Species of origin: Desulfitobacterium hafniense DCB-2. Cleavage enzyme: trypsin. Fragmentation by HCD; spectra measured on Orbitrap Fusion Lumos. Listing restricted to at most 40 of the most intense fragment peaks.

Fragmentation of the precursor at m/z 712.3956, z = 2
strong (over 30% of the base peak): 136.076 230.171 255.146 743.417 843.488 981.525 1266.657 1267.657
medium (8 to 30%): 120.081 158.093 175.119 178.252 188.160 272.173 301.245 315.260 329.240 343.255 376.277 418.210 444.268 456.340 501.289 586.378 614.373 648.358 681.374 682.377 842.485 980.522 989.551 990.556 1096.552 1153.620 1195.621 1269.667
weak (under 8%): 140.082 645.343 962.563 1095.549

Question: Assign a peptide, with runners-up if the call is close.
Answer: (+229.16)-VDGIEVFYPR (confidence 99%)

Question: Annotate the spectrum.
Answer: 175.12 -> y1, 272.17 -> y2, 681.37 -> y5, 980.52 -> y8, 1095.55 -> y9, 329.24 -> b1, 444.27 -> b2, 501.29 -> b3, 614.37 -> b4, 743.42 -> b5, 842.49 -> b6, 989.55 -> b7, 158.09 -> y1-NH3, 255.15 -> y2-NH3, 418.21 -> y3-NH3, 301.25 -> a1, 586.38 -> a4, 120.08 -> Imm-F, 136.08 -> Imm-Y, 230.17 -> whole tag